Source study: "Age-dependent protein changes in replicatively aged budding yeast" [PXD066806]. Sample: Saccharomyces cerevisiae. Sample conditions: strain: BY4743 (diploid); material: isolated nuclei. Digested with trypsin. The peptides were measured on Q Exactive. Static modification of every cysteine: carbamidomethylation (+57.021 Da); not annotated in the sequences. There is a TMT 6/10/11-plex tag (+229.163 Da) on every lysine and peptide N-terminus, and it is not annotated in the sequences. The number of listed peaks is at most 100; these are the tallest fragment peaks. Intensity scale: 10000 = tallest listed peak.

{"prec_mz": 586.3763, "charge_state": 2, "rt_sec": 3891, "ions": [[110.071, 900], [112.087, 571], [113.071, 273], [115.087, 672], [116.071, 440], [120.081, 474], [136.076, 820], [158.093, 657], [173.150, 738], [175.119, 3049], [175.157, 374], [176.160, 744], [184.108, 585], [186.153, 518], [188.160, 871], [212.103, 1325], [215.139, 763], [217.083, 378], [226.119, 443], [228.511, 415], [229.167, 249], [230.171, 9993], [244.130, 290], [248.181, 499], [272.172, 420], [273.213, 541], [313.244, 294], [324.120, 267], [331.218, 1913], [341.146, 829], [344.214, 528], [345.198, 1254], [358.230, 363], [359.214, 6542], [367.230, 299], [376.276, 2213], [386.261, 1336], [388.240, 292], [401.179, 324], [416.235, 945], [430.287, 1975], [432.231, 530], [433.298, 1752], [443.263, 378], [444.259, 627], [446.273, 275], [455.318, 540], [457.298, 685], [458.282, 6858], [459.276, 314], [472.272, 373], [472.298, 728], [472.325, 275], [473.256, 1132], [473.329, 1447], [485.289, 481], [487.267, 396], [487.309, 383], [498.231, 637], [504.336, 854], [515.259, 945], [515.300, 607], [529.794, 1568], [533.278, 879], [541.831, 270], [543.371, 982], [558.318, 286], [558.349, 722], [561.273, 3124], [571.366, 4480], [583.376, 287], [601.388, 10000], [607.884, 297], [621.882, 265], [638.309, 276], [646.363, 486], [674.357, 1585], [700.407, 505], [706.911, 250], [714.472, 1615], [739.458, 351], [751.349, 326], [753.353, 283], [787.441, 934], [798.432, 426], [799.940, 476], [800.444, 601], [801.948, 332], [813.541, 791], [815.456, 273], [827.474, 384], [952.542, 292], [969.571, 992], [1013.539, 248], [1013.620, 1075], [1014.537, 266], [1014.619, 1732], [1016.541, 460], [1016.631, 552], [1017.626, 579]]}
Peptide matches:
* EVIPAGK, 99%
PTMs: only the fixed ones
Explained intensity: 49%
Source protein: Homoisocitrate dehydrogenase, mitochondrial (LYS12, P40495)
Protein's organism: Saccharomyces cerevisiae
Observed mass: 1170.738 Da
Peak annotations: 226.12: PAG internal, 230.17: intact tag, 331.22: a1, 359.21: b1, 376.28: y1, 430.29: a2, 433.30: y2, 458.28: b2, 487.31: y3-NH3, 504.34: y3, 543.37: a3, 571.37: b3, 583.38: y4-H2O, 601.39: y4, 714.47: y5, 739.46: b5, 813.54: y6